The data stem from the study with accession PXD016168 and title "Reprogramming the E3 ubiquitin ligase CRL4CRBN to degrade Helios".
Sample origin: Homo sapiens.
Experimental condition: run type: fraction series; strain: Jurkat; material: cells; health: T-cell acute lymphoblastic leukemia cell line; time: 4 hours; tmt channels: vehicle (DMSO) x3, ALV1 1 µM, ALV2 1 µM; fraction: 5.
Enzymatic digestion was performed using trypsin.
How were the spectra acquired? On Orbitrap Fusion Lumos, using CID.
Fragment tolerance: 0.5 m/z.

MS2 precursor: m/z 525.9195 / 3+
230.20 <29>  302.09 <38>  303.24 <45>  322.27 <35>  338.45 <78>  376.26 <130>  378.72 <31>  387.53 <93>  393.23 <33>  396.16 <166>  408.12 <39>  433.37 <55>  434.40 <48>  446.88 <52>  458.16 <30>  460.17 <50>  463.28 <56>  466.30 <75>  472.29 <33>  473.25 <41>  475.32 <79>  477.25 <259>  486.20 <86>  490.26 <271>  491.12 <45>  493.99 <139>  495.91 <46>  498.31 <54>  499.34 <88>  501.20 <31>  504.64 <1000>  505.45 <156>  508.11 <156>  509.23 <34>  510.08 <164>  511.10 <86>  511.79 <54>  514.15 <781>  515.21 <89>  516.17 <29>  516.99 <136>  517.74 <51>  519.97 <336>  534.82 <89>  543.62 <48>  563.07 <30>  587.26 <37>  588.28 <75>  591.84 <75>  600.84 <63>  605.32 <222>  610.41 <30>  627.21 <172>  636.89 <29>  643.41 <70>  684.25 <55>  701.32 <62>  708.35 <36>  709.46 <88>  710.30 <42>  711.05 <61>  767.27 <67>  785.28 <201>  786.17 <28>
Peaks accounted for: {"376.26": "y1", "396.16": "y4++", "472.29": "y2-H2O", "473.25": "y2-NH3", "475.32": "y6++", "477.25": "b8-H2O++", "486.20": "b8++", "490.26": "y2", "491.12": "y2 isotope", "514.15": "b4", "515.21": "b4 isotope", "519.97": "parent-H2O+++", "534.82": "b9-H2O++", "587.26": "y3-H2O", "588.28": "y3-NH3", "605.32": "y3", "627.21": "b5", "684.25": "b6", "785.28": "b7", "786.17": "b7 isotope"}
Proposed peptide: HNM(ox)DIGTWDNK(tmt)
Probability: 98%
Modifications: oxidation on M3 and a TMT 6/10/11-plex tag on K11
Elemental formula: C64[13C]4H103N18[15N]O22S
Theoretical neutral mass: 1574.7350 Da
Mass error: +1.0 ppm
Explained intensity: 46%
Bond coverage: 7 of 10
Precursor neutral mass: 1574.737 Da
Residues the ladder does not order: H1-D4